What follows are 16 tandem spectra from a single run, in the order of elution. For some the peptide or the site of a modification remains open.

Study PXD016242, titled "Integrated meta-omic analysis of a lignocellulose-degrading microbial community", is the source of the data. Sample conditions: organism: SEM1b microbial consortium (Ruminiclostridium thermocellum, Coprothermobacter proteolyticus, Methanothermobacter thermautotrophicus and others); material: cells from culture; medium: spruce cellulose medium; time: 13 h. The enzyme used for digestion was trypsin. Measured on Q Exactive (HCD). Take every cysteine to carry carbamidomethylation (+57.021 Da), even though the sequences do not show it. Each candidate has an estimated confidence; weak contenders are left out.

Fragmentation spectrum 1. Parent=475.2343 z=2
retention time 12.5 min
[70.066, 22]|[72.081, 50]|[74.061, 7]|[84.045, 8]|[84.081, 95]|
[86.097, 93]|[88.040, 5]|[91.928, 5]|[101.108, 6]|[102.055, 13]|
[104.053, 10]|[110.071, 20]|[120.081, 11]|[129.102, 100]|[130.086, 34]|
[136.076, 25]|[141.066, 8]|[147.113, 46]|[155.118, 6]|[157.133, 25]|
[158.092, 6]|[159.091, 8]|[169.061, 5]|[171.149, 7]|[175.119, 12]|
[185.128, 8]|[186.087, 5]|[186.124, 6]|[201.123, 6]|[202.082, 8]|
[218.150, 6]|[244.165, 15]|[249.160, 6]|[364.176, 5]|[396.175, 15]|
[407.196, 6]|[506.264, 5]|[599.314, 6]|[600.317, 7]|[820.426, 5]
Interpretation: SNEIVMEK (60%)
Observed mass: 948.454 Da
Peaks accounted for:
[70.066, 22] = ?|[72.081, 50] = imm(V)|[74.061, 7] = ?|[84.045, 8] = imm(E-H2O)|[84.081, 95] = imm(K-NH3)|
[86.097, 93] = imm(L/I)|[88.040, 5] = ?|[91.928, 5] = ?|[101.108, 6] = imm(K)|[102.055, 13] = imm(E)|
[104.053, 10] = imm(M)|[110.071, 20] = ?|[120.081, 11] = ?|[129.102, 100] = y1-H2O|[130.086, 34] = y1-NH3|
[136.076, 25] = ?|[141.066, 8] = ?|[147.113, 46] = y1|[155.118, 6] = ?|[157.133, 25] = ?|
[158.092, 6] = ?|[159.091, 8] = ?|[169.061, 5] = ?|[171.149, 7] = ?|[175.119, 12] = ?|
[185.128, 8] = ?|[186.087, 5] = ?|[186.124, 6] = ?|[201.123, 6] = ?|[202.082, 8] = b2|
[218.150, 6] = ?|[244.165, 15] = ?|[249.160, 6] = ?|[364.176, 5] = ?|[396.175, 15] = ?|
[407.196, 6] = y3|[506.264, 5] = y4|[599.314, 6] = ?|[600.317, 7] = ?|[820.426, 5] = ?

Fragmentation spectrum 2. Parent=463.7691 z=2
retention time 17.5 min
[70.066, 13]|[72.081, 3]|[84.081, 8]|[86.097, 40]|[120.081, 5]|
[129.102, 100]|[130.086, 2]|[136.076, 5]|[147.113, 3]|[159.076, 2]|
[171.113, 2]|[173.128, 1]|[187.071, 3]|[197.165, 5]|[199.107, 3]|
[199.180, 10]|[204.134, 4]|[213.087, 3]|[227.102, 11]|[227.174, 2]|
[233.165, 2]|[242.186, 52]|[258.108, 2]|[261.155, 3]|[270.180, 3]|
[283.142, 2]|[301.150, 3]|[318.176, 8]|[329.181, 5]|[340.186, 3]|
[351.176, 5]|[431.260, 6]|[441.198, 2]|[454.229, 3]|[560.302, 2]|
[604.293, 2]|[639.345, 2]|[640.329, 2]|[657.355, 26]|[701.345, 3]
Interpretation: unidentified
Observed mass: 925.524 Da

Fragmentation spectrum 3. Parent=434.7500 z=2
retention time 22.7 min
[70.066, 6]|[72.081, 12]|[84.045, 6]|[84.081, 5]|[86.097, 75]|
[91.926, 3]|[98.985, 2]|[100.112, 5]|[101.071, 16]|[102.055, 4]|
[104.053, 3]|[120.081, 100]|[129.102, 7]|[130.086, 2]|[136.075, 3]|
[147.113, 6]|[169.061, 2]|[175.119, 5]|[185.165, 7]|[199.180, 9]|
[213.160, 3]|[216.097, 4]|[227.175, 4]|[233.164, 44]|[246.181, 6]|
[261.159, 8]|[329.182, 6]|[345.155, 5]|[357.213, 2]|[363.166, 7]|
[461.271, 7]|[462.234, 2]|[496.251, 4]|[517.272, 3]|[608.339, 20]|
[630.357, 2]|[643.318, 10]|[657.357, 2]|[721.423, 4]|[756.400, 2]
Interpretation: FITVFGGK (65%)
Observed mass: 867.485 Da
Peaks accounted for:
[70.066, 6] = ?|[72.081, 12] = imm(V)|[84.045, 6] = ?|[84.081, 5] = imm(K-NH3)|[86.097, 75] = imm(L/I)|
[91.926, 3] = ?|[98.985, 2] = ?|[100.112, 5] = ?|[101.071, 16] = ?|[102.055, 4] = ?|
[104.053, 3] = ?|[120.081, 100] = imm(F)|[129.102, 7] = y1-H2O|[130.086, 2] = y1-NH3|[136.075, 3] = ?|
[147.113, 6] = y1|[169.061, 2] = ?|[175.119, 5] = ?|[185.165, 7] = ?|[199.180, 9] = ?|
[213.160, 3] = ?|[216.097, 4] = ?|[227.175, 4] = ?|[233.164, 44] = a2|[246.181, 6] = ?|
[261.159, 8] = b2|[329.182, 6] = ?|[345.155, 5] = ?|[357.213, 2] = ?|[363.166, 7] = ?|
[461.271, 7] = b4|[462.234, 2] = ?|[496.251, 4] = ?|[517.272, 3] = ?|[608.339, 20] = b5|
[630.357, 2] = ?|[643.318, 10] = ?|[657.357, 2] = ?|[721.423, 4] = y7|[756.400, 2] = ?

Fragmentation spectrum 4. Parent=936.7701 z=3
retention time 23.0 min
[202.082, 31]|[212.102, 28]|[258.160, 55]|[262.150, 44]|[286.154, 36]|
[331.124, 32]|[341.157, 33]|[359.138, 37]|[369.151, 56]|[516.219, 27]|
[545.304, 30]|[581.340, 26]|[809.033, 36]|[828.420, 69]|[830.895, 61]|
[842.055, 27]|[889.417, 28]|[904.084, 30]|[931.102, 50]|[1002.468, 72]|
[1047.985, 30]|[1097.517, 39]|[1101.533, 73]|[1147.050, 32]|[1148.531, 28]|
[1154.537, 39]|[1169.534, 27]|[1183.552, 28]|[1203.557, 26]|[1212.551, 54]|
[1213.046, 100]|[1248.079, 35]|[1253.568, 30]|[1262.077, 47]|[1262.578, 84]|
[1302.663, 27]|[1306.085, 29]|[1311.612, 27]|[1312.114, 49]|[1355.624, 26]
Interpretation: none found
Observed mass: 2807.288 Da

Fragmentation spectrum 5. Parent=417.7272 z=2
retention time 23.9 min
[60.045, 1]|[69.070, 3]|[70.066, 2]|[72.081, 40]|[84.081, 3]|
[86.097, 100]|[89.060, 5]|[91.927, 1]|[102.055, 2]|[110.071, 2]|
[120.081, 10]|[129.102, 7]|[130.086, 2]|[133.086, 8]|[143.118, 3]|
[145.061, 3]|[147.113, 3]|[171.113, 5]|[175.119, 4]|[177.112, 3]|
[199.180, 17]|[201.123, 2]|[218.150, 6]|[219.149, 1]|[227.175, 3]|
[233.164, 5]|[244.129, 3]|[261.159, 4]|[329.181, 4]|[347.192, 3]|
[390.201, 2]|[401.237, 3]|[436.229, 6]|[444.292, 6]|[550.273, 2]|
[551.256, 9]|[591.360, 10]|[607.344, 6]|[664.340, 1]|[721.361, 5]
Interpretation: LGIGGDFR (55%)
Observed mass: 833.440 Da
Peaks accounted for:
[60.045, 1] = ?|[69.070, 3] = ?|[70.066, 2] = ?|[72.081, 40] = ?|[84.081, 3] = ?|
[86.097, 100] = imm(L/I)|[89.060, 5] = ?|[91.927, 1] = ?|[102.055, 2] = ?|[110.071, 2] = ?|
[120.081, 10] = imm(F)|[129.102, 7] = ?|[130.086, 2] = ?|[133.086, 8] = ?|[143.118, 3] = a2|
[145.061, 3] = ?|[147.113, 3] = ?|[171.113, 5] = b2|[175.119, 4] = y1|[177.112, 3] = ?|
[199.180, 17] = ?|[201.123, 2] = ?|[218.150, 6] = ?|[219.149, 1] = ?|[227.175, 3] = ?|
[233.164, 5] = ?|[244.129, 3] = ?|[261.159, 4] = ?|[329.181, 4] = ?|[347.192, 3] = ?|
[390.201, 2] = ?|[401.237, 3] = ?|[436.229, 6] = ?|[444.292, 6] = ?|[550.273, 2] = ?|
[551.256, 9] = y5|[591.360, 10] = ?|[607.344, 6] = ?|[664.340, 1] = y6|[721.361, 5] = y7

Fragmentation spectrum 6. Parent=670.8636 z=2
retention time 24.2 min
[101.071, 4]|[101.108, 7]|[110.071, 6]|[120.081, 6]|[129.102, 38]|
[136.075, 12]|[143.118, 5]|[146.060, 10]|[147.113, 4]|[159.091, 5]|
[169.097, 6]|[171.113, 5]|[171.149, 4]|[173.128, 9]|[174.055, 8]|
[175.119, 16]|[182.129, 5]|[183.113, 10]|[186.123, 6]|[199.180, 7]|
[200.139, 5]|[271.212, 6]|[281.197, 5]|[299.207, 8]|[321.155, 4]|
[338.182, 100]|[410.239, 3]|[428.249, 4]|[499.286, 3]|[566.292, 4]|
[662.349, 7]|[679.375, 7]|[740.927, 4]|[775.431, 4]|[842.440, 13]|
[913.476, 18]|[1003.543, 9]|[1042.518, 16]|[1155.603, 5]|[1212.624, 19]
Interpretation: no confident match
Observed mass: 1339.713 Da

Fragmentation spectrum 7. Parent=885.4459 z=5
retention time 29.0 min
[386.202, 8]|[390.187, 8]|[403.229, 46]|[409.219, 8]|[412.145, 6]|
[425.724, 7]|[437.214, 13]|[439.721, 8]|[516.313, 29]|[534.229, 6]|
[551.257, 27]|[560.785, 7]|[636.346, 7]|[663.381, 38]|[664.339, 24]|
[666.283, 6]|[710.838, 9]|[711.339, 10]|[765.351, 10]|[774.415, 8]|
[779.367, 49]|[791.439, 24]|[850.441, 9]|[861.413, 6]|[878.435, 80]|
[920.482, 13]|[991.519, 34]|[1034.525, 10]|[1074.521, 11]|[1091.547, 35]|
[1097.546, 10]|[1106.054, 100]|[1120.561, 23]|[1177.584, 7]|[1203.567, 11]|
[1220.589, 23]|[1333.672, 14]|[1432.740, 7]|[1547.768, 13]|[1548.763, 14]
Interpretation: unknown
Observed mass: 4422.193 Da

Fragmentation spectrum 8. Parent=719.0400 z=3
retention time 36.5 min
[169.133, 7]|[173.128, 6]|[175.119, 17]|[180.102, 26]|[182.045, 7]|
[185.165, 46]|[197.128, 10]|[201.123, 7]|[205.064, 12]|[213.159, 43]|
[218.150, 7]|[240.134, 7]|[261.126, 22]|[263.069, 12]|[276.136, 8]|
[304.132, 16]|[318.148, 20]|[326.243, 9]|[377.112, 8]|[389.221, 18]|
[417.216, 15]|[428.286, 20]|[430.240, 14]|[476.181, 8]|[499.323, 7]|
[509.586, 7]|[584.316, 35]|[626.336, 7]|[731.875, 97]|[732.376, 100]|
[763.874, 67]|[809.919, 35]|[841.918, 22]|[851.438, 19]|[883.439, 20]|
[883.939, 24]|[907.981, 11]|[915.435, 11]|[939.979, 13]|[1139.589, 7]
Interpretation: none found
Observed mass: 2154.098 Da

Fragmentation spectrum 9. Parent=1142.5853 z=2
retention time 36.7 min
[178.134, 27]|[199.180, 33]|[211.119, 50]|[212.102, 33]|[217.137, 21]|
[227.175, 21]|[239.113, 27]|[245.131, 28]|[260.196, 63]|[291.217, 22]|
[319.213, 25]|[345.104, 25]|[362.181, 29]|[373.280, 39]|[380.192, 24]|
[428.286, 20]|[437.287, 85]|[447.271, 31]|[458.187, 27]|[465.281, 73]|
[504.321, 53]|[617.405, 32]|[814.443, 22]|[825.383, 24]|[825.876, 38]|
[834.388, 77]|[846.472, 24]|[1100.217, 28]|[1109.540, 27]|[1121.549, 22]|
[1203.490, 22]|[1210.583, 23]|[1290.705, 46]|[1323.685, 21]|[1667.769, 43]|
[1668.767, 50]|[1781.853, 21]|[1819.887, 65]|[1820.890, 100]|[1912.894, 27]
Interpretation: no confident match
Observed mass: 2283.156 Da

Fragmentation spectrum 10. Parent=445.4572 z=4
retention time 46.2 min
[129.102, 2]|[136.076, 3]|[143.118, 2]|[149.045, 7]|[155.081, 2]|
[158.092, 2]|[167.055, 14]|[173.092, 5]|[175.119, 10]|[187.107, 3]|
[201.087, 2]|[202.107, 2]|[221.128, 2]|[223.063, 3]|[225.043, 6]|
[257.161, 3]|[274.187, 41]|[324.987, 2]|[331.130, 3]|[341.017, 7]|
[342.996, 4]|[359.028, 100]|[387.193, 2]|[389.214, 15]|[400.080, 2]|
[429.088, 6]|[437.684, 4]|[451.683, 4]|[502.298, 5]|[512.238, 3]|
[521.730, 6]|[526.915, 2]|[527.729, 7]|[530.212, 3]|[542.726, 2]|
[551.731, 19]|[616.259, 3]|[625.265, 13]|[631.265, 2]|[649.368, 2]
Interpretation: no confident match
Observed mass: 1777.800 Da

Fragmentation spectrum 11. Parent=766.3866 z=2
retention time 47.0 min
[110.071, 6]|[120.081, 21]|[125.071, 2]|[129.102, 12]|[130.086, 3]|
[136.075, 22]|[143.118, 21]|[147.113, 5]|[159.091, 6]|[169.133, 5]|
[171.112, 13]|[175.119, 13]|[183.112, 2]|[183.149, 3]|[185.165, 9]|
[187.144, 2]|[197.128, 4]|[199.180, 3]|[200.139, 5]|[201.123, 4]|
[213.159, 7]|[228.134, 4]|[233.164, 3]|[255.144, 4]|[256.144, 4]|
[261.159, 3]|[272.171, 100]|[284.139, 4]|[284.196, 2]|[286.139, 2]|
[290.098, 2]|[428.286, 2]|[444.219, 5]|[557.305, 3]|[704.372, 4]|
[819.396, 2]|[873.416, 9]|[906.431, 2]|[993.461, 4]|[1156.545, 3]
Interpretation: VLYPWPTFSMYK (70%)
Observed mass: 1530.759 Da
Peaks accounted for:
[110.071, 6] = ?|[120.081, 21] = imm(F)|[125.071, 2] = ?|[129.102, 12] = y1-H2O|[130.086, 3] = y1-NH3|
[136.075, 22] = imm(Y)|[143.118, 21] = ?|[147.113, 5] = y1|[159.091, 6] = imm(W)|[169.133, 5] = ?|
[171.112, 13] = ?|[175.119, 13] = ?|[183.112, 2] = ?|[183.149, 3] = ?|[185.165, 9] = a2|
[187.144, 2] = ?|[197.128, 4] = ?|[199.180, 3] = ?|[200.139, 5] = ?|[201.123, 4] = ?|
[213.159, 7] = b2|[228.134, 4] = ?|[233.164, 3] = ?|[255.144, 4] = ?|[256.144, 4] = ?|
[261.159, 3] = ?|[272.171, 100] = ?|[284.139, 4] = ?|[284.196, 2] = ?|[286.139, 2] = ?|
[290.098, 2] = ?|[428.286, 2] = ?|[444.219, 5] = ?|[557.305, 3] = ?|[704.372, 4] = ?|
[819.396, 2] = ?|[873.416, 9] = y7|[906.431, 2] = ?|[993.461, 4] = ?|[1156.545, 3] = y9

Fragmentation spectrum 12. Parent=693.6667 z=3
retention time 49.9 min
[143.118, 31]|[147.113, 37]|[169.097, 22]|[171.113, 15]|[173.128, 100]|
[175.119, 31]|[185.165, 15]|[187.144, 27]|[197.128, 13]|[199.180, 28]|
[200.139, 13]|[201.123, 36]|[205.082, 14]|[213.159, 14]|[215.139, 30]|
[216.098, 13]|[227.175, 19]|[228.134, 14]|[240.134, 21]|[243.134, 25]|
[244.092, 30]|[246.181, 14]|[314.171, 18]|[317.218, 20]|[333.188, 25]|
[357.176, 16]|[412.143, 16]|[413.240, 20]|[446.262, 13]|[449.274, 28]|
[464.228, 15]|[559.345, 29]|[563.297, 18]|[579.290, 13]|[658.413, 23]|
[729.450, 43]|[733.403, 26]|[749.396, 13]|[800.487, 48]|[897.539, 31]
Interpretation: unassigned
Observed mass: 2077.978 Da

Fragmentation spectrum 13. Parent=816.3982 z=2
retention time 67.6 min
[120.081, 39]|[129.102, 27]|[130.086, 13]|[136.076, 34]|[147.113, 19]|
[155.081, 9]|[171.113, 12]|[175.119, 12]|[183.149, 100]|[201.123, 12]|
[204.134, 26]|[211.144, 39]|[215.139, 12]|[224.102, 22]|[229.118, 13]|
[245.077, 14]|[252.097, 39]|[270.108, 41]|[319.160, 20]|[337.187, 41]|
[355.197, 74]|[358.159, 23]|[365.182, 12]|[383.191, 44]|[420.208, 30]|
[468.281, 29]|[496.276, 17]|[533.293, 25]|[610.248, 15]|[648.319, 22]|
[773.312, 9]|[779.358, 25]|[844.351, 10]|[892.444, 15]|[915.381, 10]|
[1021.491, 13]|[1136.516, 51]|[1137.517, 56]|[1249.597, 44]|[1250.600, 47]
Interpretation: no confident match
Observed mass: 1630.782 Da

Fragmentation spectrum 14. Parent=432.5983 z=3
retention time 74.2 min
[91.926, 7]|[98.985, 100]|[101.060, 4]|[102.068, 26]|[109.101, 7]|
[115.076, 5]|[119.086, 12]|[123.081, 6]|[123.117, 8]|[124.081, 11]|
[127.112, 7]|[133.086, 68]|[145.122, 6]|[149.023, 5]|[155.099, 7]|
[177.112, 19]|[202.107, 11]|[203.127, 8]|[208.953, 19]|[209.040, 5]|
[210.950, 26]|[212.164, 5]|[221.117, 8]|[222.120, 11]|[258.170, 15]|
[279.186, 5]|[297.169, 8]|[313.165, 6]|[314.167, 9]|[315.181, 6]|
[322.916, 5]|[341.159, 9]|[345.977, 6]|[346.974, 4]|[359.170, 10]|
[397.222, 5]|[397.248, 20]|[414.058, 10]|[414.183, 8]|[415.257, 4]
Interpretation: no confident match
Observed mass: 1294.773 Da

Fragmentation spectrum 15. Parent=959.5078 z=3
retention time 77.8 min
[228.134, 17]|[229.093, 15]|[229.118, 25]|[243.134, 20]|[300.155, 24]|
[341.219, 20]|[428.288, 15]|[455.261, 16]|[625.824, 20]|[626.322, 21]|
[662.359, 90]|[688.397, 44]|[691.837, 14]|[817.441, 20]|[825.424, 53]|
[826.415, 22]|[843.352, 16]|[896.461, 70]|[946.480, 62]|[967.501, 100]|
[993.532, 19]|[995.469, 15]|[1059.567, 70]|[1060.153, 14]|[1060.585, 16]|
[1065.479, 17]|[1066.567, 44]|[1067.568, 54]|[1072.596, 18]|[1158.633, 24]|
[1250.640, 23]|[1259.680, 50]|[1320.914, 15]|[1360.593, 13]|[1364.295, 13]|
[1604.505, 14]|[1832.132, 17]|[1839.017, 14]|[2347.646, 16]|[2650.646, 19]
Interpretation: no reliable match
Observed mass: 2875.502 Da

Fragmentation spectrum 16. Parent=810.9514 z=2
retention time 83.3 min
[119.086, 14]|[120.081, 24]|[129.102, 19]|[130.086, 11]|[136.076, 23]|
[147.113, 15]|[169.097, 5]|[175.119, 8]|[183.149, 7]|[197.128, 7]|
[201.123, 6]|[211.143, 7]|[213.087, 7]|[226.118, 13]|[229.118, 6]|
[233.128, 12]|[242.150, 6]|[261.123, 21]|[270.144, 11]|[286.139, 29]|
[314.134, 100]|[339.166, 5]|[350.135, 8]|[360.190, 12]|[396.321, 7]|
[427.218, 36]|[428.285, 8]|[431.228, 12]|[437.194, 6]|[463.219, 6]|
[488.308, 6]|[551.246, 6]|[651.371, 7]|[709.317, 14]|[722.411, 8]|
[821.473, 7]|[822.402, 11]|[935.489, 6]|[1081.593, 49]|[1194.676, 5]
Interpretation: unassigned
Observed mass: 1619.888 Da